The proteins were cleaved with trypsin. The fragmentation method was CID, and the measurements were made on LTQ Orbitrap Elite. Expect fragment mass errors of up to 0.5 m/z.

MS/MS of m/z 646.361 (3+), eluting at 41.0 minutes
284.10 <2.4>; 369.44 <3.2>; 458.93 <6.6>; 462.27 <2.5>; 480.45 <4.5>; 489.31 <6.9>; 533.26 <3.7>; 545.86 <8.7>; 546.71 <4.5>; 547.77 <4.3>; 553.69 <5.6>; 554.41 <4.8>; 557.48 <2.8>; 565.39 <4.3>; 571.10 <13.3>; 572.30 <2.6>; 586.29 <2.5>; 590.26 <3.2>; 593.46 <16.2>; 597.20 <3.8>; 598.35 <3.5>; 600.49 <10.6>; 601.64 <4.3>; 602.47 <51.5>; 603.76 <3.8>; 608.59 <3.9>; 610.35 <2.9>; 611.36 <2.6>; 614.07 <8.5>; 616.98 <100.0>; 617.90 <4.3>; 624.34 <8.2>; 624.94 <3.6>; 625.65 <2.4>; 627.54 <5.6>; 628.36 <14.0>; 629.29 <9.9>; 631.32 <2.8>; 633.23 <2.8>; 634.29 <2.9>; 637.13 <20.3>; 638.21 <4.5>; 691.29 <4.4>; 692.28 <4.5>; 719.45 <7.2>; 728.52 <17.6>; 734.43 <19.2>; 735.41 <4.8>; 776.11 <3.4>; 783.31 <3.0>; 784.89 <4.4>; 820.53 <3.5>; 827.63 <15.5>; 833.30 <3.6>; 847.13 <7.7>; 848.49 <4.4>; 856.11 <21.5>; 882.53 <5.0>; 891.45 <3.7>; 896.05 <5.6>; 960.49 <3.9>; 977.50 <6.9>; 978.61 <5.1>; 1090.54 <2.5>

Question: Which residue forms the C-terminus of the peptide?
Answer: That is lysine (K).

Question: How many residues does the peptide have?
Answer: The peptide has 17 residues.

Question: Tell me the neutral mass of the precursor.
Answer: 1936.061 Da, found by subtracting 1.00728 from the m/z and multiplying the difference by 3.

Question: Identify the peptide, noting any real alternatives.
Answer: LLAALHDPETRLPPEHK - 0.99

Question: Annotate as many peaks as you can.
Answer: 284.10 (y2 +HK) | 977.50 (y8) | 489.31 (y8^2) | 602.47 (y10^2 +PE) | 728.52 (y12^2 +HD) | 784.89 (y13^2 +L) | 820.53 (y14^2 +A) | 856.11 (y15^2 +A) | 571.10 (y15^3) | 734.43 (b7) | 960.49 (b9 +PE) | 827.63 (b15^2) | 896.05 (b16^2 +H) | 593.46 (y10-H2O^2) | 600.49 (b11-H2O^2) | 735.41 (b7 isotope) | 978.61 (y8 isotope)

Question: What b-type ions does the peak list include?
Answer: b7, b9, b15 and b16.

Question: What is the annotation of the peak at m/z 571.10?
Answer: The peak at m/z 571.10 belongs to y15^3, i.e. the last 15 residues (AALHDPETRLPPEHK), charge 3+.